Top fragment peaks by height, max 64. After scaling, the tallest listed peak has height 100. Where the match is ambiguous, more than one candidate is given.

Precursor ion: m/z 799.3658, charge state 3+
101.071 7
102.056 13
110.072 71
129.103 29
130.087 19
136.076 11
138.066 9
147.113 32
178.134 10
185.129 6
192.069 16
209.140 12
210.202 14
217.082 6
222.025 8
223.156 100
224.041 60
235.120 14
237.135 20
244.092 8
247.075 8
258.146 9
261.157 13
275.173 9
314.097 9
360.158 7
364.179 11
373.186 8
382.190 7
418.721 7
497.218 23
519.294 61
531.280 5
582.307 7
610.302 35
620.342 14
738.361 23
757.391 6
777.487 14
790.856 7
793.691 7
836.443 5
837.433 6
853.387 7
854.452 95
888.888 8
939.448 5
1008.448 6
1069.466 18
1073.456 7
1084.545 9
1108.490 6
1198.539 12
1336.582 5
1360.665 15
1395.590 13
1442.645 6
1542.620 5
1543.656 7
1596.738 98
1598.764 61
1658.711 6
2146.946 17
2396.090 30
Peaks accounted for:
147.11 → y1 +K
275.17 → y2 +Q
519.29 → y4 +PF
620.34 → y5 +T
757.39 → y6 +H
854.45 → y7 +P
1084.55 → y9 +TE
1442.65 → y12 +DEN
1658.71 → y14 +DT
1073.46 → y18²⁺
382.19 → b3 +HIM
497.22 → b4 +D
610.30 → b5 +I
738.36 → b6 +Q
853.39 → b7 +D
1069.47 → b9 +TD
1542.62 → b13
888.89 → b15²⁺ +PH
129.10 → y1-H2O
130.09 → y1-NH3
258.15 → y2-NH3
836.44 → y7-H2O
837.43 → y7-NH3
418.72 → y7-H2O²⁺
364.18 → b3-H2O
1395.59 → b12-H2O
223.16 → a2
582.31 → a5
793.69 → precursor-NH3³⁺
1198.54 → precursor²⁺
2396.09 → precursor
217.08 → internal DT
235.12 → internal PH
244.09 → internal QD
247.08 → internal MD
360.16 → internal IMD
373.19 → internal PFQ
101.07 → immonium Q
102.06 → immonium E
110.07 → immonium H
Potential peptides:
* HIMDIQDTDENTEPHTPFQK (near certain)
Explained intensity: 64%; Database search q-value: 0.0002; Protein's organism: Bacillus subtilis; Observed mass: 2395.076 Da; Order not fixed by the main ion series: H1-I2, E10-N11, T12-E13, P17-F18

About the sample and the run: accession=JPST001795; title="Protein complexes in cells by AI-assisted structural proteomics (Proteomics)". The sample was taken from Bacillus subtilis subsp. subtilis str. 168. Experimental condition: strain: 168. The protease used was trypsin. The instrument used was Q Exactive.